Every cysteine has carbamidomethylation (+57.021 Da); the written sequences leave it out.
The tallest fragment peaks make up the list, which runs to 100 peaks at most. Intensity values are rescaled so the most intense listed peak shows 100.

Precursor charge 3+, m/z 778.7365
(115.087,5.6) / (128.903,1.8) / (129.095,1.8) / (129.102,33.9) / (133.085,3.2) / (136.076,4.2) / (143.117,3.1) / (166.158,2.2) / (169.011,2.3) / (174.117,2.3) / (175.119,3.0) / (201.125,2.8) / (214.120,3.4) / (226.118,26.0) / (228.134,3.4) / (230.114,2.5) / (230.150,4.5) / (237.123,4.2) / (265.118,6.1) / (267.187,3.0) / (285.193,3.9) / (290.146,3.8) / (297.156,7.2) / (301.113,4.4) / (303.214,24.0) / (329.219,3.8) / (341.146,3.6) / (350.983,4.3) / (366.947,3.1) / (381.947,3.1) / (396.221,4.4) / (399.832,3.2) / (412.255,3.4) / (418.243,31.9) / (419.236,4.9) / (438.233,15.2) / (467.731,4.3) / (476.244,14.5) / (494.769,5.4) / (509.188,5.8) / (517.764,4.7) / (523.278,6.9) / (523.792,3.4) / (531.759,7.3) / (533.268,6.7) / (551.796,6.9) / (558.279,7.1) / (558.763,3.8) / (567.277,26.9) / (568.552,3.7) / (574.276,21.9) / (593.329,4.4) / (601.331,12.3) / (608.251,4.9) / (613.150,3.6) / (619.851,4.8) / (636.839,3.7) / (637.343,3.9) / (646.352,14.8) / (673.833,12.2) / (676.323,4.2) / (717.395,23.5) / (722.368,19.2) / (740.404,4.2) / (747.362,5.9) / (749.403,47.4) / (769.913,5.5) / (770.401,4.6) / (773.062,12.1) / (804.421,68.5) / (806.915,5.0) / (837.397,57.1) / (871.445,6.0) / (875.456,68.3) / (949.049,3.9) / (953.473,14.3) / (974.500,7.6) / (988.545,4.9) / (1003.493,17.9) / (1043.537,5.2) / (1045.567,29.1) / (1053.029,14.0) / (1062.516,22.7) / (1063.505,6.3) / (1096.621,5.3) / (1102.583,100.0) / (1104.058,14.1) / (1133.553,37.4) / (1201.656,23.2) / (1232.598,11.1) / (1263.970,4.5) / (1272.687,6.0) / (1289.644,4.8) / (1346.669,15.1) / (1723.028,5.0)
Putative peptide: KTVTYEDPQAVGGLASALDN(+0.98)RK [very high]
Formula: C100H164N28O36
Monoisotopic mass: 2333.1863 Da
Precursor mass error: +0.6 ppm
Bonds covered: 18 of 21
Neutral mass: 2333.188 Da
Order not fixed by the main ion series: K1-T2, T4-Y5, R21-K22
What each peak is:
y(1)-H2O	129.102
imm(Y)	136.076
internal TV	201.125
internal VGG	214.120
internal PQ	226.118
internal AVG	228.134
internal ASA	230.114
b(2)	230.150
internal TY-CO	237.123
internal TY	265.118
internal PQA	297.156
y(2)	303.214
b(3)	329.219
internal DPQ	341.146
internal PQAV	396.221
b(4)-H2O	412.255
y(3)	418.243
y(8) 2+	438.233
b(8) 2+	467.731
y(9) 2+	494.769
internal TYED	509.188
y(10) 2+	523.278
b(9) 2+	531.759
y(4)	533.268
y(11) 2+	551.796
b(10)-H2O 2+	558.279
b(10)-NH3 2+	558.763
b(10) 2+	567.277
b(5)	593.329
y(12) 2+	601.331
y(13) 2+	636.839
y(13) 2+ isotope	637.343
y(5)	646.352
b(13) 2+	673.833
y(6)	717.395
b(6)	722.368
y(15)-H2O 2+	740.404
y(15) 2+	749.403
prec-NH3 3+	773.062
y(7)	804.421
y(16) 2+	806.915
b(7)	837.397
y(17) 2+	871.445
y(8)	875.456
y(9)	988.545
y(19) 2+	1003.493
y(10)	1045.567
y(20) 2+	1053.029
b(9)	1062.516
y(11)	1102.583
b(10)	1133.553
y(12)	1201.656
b(11)	1232.598
y(13)	1272.687
b(12)	1289.644
b(13)	1346.669

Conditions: Organism(s): Homo sapiens. The digest was prepared with trypsin. Precursor fragmentation: HCD.